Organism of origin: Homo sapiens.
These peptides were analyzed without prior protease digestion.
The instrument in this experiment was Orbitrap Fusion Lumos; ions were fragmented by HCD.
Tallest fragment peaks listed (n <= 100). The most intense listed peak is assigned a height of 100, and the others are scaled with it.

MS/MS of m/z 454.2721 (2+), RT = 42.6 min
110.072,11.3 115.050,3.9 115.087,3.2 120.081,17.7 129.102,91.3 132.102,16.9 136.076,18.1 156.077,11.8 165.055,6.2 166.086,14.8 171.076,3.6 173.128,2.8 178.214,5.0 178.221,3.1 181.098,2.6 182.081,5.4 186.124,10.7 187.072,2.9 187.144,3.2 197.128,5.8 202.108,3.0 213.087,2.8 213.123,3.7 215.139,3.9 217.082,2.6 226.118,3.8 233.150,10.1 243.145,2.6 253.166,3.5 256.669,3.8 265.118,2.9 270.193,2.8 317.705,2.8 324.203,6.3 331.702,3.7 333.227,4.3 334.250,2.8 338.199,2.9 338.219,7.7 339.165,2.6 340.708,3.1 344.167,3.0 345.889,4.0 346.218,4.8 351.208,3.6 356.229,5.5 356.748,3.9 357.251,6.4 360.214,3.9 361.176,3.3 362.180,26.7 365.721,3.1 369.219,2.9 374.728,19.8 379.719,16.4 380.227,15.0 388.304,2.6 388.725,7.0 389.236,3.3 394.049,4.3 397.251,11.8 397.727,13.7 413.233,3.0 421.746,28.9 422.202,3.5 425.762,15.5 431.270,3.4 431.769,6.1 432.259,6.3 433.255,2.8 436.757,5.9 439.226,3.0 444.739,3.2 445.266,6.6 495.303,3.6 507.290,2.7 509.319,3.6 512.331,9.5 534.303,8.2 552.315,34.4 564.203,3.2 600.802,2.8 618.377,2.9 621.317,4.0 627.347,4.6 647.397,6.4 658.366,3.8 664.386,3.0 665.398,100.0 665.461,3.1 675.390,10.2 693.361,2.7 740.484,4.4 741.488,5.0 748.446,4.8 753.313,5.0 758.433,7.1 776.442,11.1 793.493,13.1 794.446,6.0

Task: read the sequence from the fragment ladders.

The neutral mass calculated from the precursor m/z 454.2721 and charge 2+ is 906.530 Da.

The y ions, taken from the C-terminus, build up from water plus a proton (19.018):
y1 132.102: +113.084 = L/I
y2 233.150: +101.048 = T
y4 552.315: +319.165 = a mass that would fit R + Y
y5 665.398: +113.083 = L/I
y6 793.493: +128.095 = K
From the last y ion to the whole peptide (MH+): 114.04 = maybe N, or G + G

Reading from the N-terminal end, the b series starts at a proton (1.007):
b ion 115.050: +114.043 = maybe N, or G + G
b ion 243.145: +128.095 = K
b ion 356.229: +113.084 = L/I
b ion 512.331: +156.102 = R
b ion 675.390: +163.059 = Y
b ion 776.442: +101.052 = T
Subtracting water and the last b ion from MH+: 113.08 = L/I

The steps fix <gap 114.043>KLRYTL, where a mass stands for residues that they leave open. Any L could be I.

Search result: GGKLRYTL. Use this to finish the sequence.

Gap 114.043 -> GG (114.043)
Total: 906.529 Da calculated, 906.530 Da from the precursor.

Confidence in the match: almost certain
Labelled peaks:
  115.050 b2
  132.102 y1
  136.076 imm Y
  186.124 internal-GK
  215.139 y2-H2O
  226.118 b3-NH3
  233.150 y2
  243.145 b3
  256.669 b5(2+)
  265.118 internal-YT
  270.193 internal-LR
  338.199 b6(2+)
  338.219 b4-H2O
  356.229 b4
  379.719 b7-H2O(2+)
  388.725 b7(2+)
  397.251 y6(2+)
  425.762 y7(2+)
  433.255 internal-LRY
  445.266 parent-H2O(2+)
  495.303 b5-NH3
  512.331 b5
  534.303 y4-H2O
  552.315 y4
  647.397 a6
  658.366 b6-NH3
  665.398 y5
  675.390 b6
  748.446 a7
  758.433 b7-H2O
  776.442 b7
  793.493 y6